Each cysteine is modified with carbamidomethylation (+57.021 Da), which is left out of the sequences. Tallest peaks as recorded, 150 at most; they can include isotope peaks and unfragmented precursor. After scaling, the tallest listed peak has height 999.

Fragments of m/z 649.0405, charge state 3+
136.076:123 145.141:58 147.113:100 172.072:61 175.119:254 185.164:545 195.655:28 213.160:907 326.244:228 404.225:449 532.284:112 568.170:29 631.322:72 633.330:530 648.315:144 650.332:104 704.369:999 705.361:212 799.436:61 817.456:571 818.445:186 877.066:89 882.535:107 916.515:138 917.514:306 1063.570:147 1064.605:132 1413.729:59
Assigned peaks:
175.119 → y1+ +R
404.225 → y4+ +GAT
532.284 → y5+ +Q
633.330 → y6+ +T
704.369 → y7+ +A
817.456 → y8+ +L
916.515 → y9+ +V
213.160 → b2+ +VL
326.244 → b3+ +L
882.535 → b9+
799.436 → y8-H2O+
185.164 → a2+
Peptide: VLLVSAEGIFVLATQGATR
Assignment confidence: near certain
Other candidates: none found
Formula: C88H149N23O26 | Theoretical neutral mass: 1944.1044 Da | Mass error: -2.4 ppm | Bond coverage: 10 of 18 | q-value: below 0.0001 | Protein match: Uncharacterized protein (PP_5521, A0A140FW75) | Location: 213-231 | Precursor neutral mass: 1944.100 Da

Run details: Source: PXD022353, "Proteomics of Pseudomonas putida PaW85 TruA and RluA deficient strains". Origin (species): Pseudomonas putida KT2440. Experimental condition: strain: PaW85 (KT2440 isogenic); material: whole cells; genotype: truA deletion; medium: M9 glucose + casamino acids; time: mid-log phase. Protease used: trypsin. Which instrument? LTQ Orbitrap XL.